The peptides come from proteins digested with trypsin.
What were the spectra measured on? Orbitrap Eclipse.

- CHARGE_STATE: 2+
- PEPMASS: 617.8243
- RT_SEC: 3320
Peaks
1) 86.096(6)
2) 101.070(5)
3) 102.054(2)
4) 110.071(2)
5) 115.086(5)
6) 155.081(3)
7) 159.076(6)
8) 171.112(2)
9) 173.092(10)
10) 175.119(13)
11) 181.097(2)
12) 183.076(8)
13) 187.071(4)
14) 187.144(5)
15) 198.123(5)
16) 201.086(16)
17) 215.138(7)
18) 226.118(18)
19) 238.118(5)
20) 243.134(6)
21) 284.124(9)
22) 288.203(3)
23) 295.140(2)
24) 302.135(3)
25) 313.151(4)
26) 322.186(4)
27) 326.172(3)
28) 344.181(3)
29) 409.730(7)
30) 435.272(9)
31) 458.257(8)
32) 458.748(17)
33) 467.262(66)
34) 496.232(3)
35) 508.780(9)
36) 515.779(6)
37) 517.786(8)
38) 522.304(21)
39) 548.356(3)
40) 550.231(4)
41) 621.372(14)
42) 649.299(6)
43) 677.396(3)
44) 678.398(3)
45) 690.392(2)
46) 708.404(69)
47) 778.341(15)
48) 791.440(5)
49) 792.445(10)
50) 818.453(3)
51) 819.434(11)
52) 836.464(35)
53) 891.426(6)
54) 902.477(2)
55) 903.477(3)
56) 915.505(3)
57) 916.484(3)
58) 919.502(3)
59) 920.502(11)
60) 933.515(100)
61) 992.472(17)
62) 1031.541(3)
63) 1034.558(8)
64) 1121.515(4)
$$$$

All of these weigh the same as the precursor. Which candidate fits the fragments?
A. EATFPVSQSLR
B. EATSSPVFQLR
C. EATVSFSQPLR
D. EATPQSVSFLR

Candidate D. Tally of matched b and y ions: 8 for A, 8 for B, 8 for C and 13 for D.

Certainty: 0.99
Assigned peaks: 86.096 immonium L/I, 101.070 immonium Q, 102.054 a1, 173.092 a2, 175.119 y1, 183.076 b2-H2O, 198.123 int. PQ-CO, 201.086 b2, 226.118 int. PQ, 284.124 b3-H2O, 288.203 y2, 295.140 int. PQS-H2O, 302.135 b3, 313.151 int. PQS, 409.730 y7-H2O++, 435.272 y3, 458.257 y8-H2O++, 458.748 y8-NH3++, 467.262 y8++, 508.780 y9-H2O++, 517.786 y9++, 522.304 y4, 621.372 y5, 690.392 y6-H2O, 708.404 y6, 818.453 y7-H2O, 819.434 y7-NH3, 836.464 y7, 915.505 y8-H2O, 916.484 y8-NH3, 933.515 y8, 1034.558 y9
Looks chimeric with: DAQQNEILFR, 2+, precursor 617.32. Ions: 187.071 b2, 322.186 y2, 548.356 y4, 677.396 y5, 791.440 y6, 919.502 y7